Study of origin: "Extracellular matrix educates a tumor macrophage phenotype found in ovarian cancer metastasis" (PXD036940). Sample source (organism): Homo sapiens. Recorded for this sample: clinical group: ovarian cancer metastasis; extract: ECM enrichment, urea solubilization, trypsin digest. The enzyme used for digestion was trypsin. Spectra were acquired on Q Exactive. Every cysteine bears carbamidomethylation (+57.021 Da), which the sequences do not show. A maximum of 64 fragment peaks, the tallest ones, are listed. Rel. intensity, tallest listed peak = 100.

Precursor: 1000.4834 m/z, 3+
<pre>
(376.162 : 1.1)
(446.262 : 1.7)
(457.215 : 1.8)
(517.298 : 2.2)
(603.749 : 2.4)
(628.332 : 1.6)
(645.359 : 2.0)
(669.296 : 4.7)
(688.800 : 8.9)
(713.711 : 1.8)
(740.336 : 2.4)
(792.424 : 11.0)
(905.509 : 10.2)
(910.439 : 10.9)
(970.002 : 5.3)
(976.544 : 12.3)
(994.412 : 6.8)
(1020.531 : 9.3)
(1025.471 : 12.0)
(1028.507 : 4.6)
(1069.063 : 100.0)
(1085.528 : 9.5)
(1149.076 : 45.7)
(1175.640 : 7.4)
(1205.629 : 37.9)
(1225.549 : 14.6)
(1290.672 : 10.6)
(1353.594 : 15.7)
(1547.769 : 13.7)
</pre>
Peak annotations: 1353.594 b13, 1225.549 b12, 1547.769 y14, 976.544 y9, 1025.471 b10, 792.424 y7, 910.439 b9, 1290.672 y12, 905.509 y8, 1175.640 y11, 669.296 b6, 740.336 b7, 517.298 y5, 645.359 y6, 457.215 b4, 446.262 y4, 628.332 y6-NH3
Ranking:
  ANRDPDAGIDEAQVEQDAQALFQAGELK (confident, 99%)
Molecular formula: C126H199N37O48; Calculated mass: 2998.4268 Da; Share of listed intensity explained: 37%; Backbone bonds with an ion: 16 of 27; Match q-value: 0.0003; Protein: Annexin A5 (ANXA5, P08758); Position in protein: 159-186; Taxon: Homo sapiens; Precursor neutral mass: 2998.428 Da